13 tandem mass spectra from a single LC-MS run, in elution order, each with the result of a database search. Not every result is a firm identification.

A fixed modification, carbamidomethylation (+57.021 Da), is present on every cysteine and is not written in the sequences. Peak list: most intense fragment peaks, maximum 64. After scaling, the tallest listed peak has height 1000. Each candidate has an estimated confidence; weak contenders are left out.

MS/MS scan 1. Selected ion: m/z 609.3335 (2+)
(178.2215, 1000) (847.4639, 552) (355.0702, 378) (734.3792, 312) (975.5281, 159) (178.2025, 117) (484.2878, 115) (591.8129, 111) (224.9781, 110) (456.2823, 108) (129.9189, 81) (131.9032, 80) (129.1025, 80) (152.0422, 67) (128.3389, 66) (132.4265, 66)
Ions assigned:
734.3792 → y7
847.4639 → y8 +L
975.5281 → y9 +Q
484.2878 → b3 +K(gg)QL
Top candidate: K(gg)QLSSQGTVR
Confidence in the match: probable, 90%
Next best: -
Organism: Homo sapiens

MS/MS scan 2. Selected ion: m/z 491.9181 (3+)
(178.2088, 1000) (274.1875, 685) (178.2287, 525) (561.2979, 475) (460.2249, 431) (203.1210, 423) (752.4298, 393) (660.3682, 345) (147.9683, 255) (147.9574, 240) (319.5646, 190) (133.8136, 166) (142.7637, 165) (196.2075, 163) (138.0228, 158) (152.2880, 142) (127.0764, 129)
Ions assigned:
274.1875 → y2 +VR
561.2979 → y5 +ATD
660.3682 → y6 +V
Top candidate: DRNGK(gg)EVATDVR
Confidence in the match: probable, 90%
Next best: -
Organism: Homo sapiens

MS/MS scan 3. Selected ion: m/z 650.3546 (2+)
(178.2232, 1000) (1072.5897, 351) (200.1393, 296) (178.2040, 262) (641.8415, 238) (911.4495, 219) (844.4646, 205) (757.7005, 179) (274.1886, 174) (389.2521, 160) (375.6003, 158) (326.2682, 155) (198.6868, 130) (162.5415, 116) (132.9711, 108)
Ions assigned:
389.2521 → y2 +K(gg)K
844.4646 → y6
1072.5897 → y8 +DI
911.4495 → b8
200.1393 → a2
641.8415 → p-NH3++
Top candidate: NLDISRPDK(gg)K
Confidence in the match: likely, 80%
Next best: NLDISRPDKK(gg), unlikely, 5%
The doubt is over which residue is modified.
Organism: Homo sapiens

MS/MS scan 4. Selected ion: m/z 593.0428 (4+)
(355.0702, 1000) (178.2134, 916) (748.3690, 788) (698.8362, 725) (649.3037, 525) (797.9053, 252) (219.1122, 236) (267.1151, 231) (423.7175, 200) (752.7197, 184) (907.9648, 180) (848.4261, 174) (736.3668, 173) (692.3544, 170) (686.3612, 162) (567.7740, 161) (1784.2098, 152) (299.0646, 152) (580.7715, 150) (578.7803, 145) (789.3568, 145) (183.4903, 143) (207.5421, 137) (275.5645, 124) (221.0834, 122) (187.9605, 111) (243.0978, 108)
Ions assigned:
567.7740 → y9++
649.3037 → y10++ +Y
698.8362 → y11++ +V
748.3690 → y12++ +V
797.9053 → y13++ +V
848.4261 → y14++ +T
692.3544 → y16+++ +K(gg)H
907.9648 → y15-H2O++
267.1151 → a2
Top candidate: YMK(gg)HTVVVYCDRDTQLAR
Confidence in the match: probable, 90%
Next best: -
Organism: Homo sapiens

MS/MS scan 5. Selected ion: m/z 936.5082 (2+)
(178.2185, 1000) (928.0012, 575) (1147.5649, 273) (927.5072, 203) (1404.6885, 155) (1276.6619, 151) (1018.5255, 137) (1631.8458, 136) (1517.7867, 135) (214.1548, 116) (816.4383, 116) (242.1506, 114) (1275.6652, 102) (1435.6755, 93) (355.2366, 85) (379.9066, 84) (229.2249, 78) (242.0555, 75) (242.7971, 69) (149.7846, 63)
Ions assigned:
1018.5255 → y7
1147.5649 → y8 +E
1275.6652 → y9 +K
1404.6885 → y10 +E
1517.7867 → y11 +L
242.1506 → b2 +QI
355.2366 → b3 +I
214.1548 → a2
927.5072 → p-H2O++
928.0012 → p-NH3++
1276.6619 → y9 iso1
Top candidate: QIILEKEETEELK(gg)R
Confidence in the match: probable, 90%
Next best: -
Organism: Homo sapiens

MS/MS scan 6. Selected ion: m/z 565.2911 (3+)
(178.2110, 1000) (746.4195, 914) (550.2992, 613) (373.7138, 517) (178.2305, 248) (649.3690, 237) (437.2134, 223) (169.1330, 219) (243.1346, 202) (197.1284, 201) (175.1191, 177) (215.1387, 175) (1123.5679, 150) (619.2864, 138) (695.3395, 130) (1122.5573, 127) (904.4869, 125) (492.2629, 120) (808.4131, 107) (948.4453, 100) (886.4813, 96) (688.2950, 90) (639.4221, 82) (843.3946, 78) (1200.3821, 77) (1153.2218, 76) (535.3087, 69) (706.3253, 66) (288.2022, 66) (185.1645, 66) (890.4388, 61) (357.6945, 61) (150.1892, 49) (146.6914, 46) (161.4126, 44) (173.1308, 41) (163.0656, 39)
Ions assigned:
175.1191 → y1 +R
437.2134 → y3 +FD
550.2992 → y4 +I
649.3690 → y5 +V
746.4195 → y6 +P
373.7138 → y6++
904.4869 → y8 +SA
1122.5573 → y10 +SM
243.1346 → b2 +IE
948.4453 → b8
886.4813 → y8-H2O
215.1387 → a2
169.1330 → PV-CO internal
197.1284 → PV internal
1123.5679 → y10 iso1
Top candidate: IESK(gg)SMSAPVIFDR
Confidence in the match: confident, 99%
Next best: -
Organism: Homo sapiens

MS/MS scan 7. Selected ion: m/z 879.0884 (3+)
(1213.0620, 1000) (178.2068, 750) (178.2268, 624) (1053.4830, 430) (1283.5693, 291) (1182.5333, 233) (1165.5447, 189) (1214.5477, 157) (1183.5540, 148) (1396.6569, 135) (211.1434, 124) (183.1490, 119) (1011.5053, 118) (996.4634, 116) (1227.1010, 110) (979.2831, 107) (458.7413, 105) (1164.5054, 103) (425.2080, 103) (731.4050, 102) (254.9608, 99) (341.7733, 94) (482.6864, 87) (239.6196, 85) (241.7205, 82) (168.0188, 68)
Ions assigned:
425.2080 → y3 +YSR
996.4634 → y8
1053.4830 → y9 +G
1182.5333 → y10 +E
1283.5693 → y11 +T
1396.6569 → y12 +I
1213.0620 → y20++
211.1434 → b2 +LP
1164.5054 → y10-H2O
183.1490 → a2
Top candidate: LPPPADYNK(gg)EITEGDEVEVYSR
Confidence in the match: probable, 90%
Next best: -
Organism: Homo sapiens

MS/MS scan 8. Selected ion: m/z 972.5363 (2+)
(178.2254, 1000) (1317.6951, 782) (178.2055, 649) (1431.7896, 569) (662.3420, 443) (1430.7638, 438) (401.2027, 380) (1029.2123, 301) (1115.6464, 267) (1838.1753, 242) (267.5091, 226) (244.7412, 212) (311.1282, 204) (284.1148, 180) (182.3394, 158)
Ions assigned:
662.3420 → y5
1115.6464 → y9
1317.6951 → y11 +SD
1430.7638 → y12 +L
401.2027 → b4
Top candidate: GTIEILSDVQLIK(gg)TGDK
Confidence in the match: likely, 75%
Next best: GTIEILSDVQLIKTGDK(gg), unlikely, 15%
The doubt is over which residue is modified.

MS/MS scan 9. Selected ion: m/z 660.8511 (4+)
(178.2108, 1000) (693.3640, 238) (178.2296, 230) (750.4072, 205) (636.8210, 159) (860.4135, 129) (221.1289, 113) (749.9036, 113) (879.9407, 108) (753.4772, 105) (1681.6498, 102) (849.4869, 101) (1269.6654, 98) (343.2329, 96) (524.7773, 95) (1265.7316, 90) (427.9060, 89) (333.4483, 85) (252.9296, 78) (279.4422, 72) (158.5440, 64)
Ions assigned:
753.4772 → y6
636.8210 → b10++
693.3640 → b11++ +L
749.9036 → b12++ +L
879.9407 → b14++ +ME
750.4072 → b12++ iso1
Top candidate: GK(gg)VLHEEHVELLMEEFAFLKK
Confidence in the match: probable, 90%
Next best: -
Organism: Homo sapiens

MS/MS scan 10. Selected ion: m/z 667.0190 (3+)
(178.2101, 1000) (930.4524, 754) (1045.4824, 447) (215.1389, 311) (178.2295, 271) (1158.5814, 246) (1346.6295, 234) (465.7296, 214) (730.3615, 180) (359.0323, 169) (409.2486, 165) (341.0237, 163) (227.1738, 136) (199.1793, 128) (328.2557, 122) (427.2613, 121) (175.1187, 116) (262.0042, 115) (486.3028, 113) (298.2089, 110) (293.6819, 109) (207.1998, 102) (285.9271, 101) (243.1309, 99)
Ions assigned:
930.4524 → y7
465.7296 → y7++
1045.4824 → y8 +D
1158.5814 → y9 +L
1346.6295 → y11 +GM
730.3615 → y12++ +L
243.1309 → b2 +EL
427.2613 → b4 +AI
409.2486 → b4-H2O
215.1389 → a2
199.1793 → IL-CO internal
227.1738 → IL internal
Top candidate: ELAILLGMLDPAEK(gg)DEK
Confidence in the match: likely, 70%
Next best: ELAILLGMLDPAEKDEK(gg), unlikely, 20%
The doubt is over which residue is modified.
Organism: Homo sapiens

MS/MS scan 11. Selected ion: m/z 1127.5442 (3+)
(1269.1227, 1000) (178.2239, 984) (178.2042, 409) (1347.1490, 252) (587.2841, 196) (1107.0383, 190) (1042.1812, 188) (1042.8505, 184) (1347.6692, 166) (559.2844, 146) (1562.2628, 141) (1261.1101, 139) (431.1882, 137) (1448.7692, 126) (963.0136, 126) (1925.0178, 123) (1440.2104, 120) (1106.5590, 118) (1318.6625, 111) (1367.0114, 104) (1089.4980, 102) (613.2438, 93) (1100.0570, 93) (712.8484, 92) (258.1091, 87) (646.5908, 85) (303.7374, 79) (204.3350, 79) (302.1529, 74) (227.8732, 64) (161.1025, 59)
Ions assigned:
1448.7692 → y10
1925.0178 → y14
963.0136 → y14++
1106.5590 → y17++ +GDD
1269.1227 → y20++ +PLD
1318.6625 → y21++ +V
1347.1490 → y22++ +G
1440.2104 → y24++ +GE
1562.2628 → y26++ +PF
258.1091 → b2 +EQ
302.1529 → PFG internal
587.2841 → PFGEGV internal
613.2438 → PLDGDD internal
Top candidate: EQPFGEGVPLDGDDPEHIQWIFQK(gg)SLER
Confidence in the match: probable, 90%
Next best: -
Organism: Homo sapiens

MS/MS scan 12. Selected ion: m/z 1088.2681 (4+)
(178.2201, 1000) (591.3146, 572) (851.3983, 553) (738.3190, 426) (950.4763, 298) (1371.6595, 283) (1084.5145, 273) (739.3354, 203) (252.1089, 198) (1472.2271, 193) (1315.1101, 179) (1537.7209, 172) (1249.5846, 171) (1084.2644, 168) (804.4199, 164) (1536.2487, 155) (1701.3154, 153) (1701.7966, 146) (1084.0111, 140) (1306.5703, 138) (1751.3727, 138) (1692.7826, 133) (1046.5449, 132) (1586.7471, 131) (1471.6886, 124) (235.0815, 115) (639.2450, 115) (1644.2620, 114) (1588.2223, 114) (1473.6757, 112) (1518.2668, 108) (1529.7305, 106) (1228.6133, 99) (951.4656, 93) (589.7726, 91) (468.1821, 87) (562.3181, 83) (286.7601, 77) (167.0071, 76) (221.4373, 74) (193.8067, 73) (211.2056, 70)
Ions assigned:
591.3146 → y5
804.4199 → y7 +NV
1046.5449 → y8 +K(gg)
1249.5846 → y20++
1315.1101 → y21++ +M
1371.6595 → y22++ +L
1471.6886 → y24++ +SI
1536.2487 → y25++ +E
1586.7471 → y26++ +T
252.1089 → b2 +NH
468.1821 → b4 +SE
639.2450 → b7 +GGG
738.3190 → b8 +V
851.3983 → b9 +I
950.4763 → b10 +V
589.7726 → b12++ +NN
1529.7305 → b28++
1306.5703 → y21-NH3++
235.0815 → b2-NH3
739.3354 → b15-H2O++
1644.2620 → b30-NH3++
1084.0111 → p-NH3++++
1084.2644 → p-NH3++++ iso1
1084.5145 → p-NH3++++ iso2
Top candidate: NHSEGGGVIVNNTESILMSYDHVELTFNDMK(gg)NVPEAFK
Confidence in the match: probable, 90%
Next best: -
Organism: Homo sapiens

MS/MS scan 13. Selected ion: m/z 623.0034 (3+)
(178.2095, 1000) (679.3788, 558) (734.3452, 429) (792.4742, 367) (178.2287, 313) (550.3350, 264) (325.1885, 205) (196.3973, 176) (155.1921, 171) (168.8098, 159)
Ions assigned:
550.3350 → y4
679.3788 → y5 +E
792.4742 → y6 +I
734.3452 → b5
Top candidate: TK(gg)QDFIDLIEVIYR
Confidence in the match: probable, 90%
Next best: -
Organism: Homo sapiens

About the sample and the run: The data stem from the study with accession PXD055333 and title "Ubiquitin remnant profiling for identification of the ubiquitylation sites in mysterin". The sample was prepared from Homo sapiens. The study maps ubiquitylation sites in the ubiquitin ligase mysterin by ubiquitin remnant (K-ε-GG) profiling. HEK293T cells transiently expressed FLAG-tagged wild-type mysterin or its RING finger, RZ finger, ATPase, or combined mutants, or an empty mock control, each in duplicate. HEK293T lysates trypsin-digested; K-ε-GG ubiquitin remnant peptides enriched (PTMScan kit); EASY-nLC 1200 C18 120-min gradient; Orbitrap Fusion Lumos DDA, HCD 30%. Recorded for this sample: strain: HEK293T; material: cells; genotype: mysterin RING finger mutant (H4014N) overexpression; extract: K-ε-GG ubiquitin remnant peptide enrichment. Enzyme used for proteolysis: trypsin. How were the spectra acquired? On Orbitrap Fusion Lumos, using HCD.